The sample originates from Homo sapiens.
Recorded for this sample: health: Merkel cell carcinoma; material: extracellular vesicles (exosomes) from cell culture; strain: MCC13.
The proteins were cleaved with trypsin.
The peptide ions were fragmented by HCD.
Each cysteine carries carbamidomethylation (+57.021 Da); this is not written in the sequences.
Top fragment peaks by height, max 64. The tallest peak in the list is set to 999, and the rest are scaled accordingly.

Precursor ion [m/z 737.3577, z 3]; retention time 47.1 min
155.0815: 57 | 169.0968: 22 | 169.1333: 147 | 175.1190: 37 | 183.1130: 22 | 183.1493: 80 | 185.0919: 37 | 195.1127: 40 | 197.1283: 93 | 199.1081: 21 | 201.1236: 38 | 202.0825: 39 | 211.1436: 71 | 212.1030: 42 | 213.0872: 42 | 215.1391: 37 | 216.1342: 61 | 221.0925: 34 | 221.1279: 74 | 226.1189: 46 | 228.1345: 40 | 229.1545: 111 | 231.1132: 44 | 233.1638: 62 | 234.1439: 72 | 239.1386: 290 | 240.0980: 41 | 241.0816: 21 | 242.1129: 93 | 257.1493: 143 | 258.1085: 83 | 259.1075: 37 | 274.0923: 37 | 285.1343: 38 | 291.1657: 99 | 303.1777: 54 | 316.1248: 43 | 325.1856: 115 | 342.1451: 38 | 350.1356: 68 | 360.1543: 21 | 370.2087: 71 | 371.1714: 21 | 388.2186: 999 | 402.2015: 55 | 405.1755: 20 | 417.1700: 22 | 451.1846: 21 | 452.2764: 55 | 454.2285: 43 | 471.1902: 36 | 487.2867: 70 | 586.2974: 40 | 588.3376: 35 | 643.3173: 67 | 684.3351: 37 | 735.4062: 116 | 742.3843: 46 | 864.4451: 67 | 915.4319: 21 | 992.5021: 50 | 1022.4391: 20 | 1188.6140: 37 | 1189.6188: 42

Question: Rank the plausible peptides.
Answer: [Acetyl]-ITYGETGGNSPVQEFTVPGSK
Estimated probability: 99%

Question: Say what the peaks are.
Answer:
| m/z | ion |
|---|---|
| 155.0815 | internal PG |
| 169.1333 | internal PV-CO |
| 183.1130 | internal TV-H2O |
| 185.0919 | internal SP |
| 197.1283 | internal PV |
| 201.1236 | internal TV |
| 202.0825 | internal NS |
| 216.1342 | y2-H2O |
| 221.0925 | internal YG |
| 228.1345 | internal VQ |
| 229.1545 | a2 |
| 234.1439 | y2 |
| 239.1386 | b2-H2O |
| 240.0980 | internal QE-H2O |
| 242.1129 | internal PGS |
| 257.1493 | b2 |
| 258.1085 | internal QE |
| 291.1657 | y3 |
| 316.1248 | internal GGNS |
| 325.1856 | internal PVQ |
| 350.1356 | internal YGE |
| 370.2087 | y4-H2O |
| 388.2186 | y4 |
| 402.2015 | b3-H2O |
| 405.1755 | internal QEF |
| 451.1846 | internal TYGE |
| 454.2285 | internal PVQE |
| 487.2867 | y5 |
| 586.2974 | y11-NH3(2+) |
| 588.3376 | y6 |
| 735.4062 | y7 |
| 864.4451 | y8 |
| 992.5021 | y9 |
| 1022.4391 | b10 |
| 1188.6140 | y11 |
| 1189.6188 | y11 M+1 |

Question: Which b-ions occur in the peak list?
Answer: b2 and b10.

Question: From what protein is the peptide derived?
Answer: Fibronectin (FN1, P02751), residues 1571 to 1591.

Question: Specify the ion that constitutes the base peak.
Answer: The signal at m/z 388.2186 corresponds to y4, namely the last 4 residues (PGSK), charge 1+.